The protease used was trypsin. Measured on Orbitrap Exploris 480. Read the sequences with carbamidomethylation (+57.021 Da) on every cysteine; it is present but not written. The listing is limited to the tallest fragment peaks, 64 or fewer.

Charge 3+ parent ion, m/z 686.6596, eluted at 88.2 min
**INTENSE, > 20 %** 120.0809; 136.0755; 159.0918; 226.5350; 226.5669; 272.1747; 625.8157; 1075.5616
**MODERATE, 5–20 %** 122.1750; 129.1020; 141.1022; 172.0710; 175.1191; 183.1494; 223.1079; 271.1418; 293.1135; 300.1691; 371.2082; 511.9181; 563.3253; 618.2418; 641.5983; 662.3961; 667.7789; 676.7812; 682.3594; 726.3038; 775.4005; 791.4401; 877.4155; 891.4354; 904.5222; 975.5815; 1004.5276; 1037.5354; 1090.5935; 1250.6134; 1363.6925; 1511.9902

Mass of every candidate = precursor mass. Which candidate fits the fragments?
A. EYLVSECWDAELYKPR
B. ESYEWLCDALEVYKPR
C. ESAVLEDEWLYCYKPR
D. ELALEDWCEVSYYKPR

Result: B, ESYEWLCDALEVYKPR. Matched b and y ion counts: 4 for A, 13 for B, 3 for C and 3 for D.

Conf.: 99%
What each peak is:
immonium Y: 136.0755
y2: 272.1747
immonium W: 159.0918
y10^2+: 625.8157
y6: 791.4401
y1: 175.1191
y10: 1250.6134
y9: 1090.5935
y4: 563.3253
y5: 662.3961
y12^2+: 775.4005
y11: 1363.6925
y7: 904.5222
y11^2+: 682.3594
y8: 975.5815